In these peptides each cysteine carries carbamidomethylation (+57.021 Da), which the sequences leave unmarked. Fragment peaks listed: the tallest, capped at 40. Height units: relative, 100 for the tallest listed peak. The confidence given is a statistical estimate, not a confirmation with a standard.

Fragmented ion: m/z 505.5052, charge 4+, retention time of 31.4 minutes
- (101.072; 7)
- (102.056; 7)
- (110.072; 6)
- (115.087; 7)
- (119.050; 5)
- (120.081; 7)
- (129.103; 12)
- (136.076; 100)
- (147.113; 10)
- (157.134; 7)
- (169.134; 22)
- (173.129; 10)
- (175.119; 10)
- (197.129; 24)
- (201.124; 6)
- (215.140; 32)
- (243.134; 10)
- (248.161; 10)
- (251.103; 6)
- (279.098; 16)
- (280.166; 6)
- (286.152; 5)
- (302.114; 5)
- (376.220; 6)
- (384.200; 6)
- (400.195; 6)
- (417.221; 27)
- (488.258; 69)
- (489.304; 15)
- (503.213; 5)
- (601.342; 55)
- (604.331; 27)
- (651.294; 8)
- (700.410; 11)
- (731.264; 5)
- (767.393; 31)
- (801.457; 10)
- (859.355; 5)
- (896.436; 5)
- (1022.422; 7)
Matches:
1. YDEAHDKYPVTVLANQR	99%
Modified residues: none | Theoretical neutral mass: 2017.9858 Da | Intensity explained: 67% | Source protein: ZP domain-containing protein-like isoform X1 (LOC116301747, A0A6P8IIX6)
Peak identities: 175.119 = y1+; 417.221 = y3+; 488.258 = y4+; 601.342 = y5+; 700.410 = y6+; 801.457 = y7+; 279.098 = b2+; 731.264 = b6+; 859.355 = b7+; 1022.422 = b8+; 286.152 = y2-NH3+; 400.195 = y3-NH3+; 651.294 = b11-H2O++; 251.103 = a2+; 169.134 = PV-CO internal; 173.129 = VT-CO internal; 197.129 = PV internal; 201.124 = VT internal; 101.072 = Q immonium; 102.056 = E immonium; 110.072 = H immonium; 136.076 = Y immonium

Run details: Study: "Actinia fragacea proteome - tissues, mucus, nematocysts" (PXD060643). Species: Actinia fragacea. Proteins were proteolysed with trypsin. Instrument used: Q Exactive HF. Fragmentation used: HCD.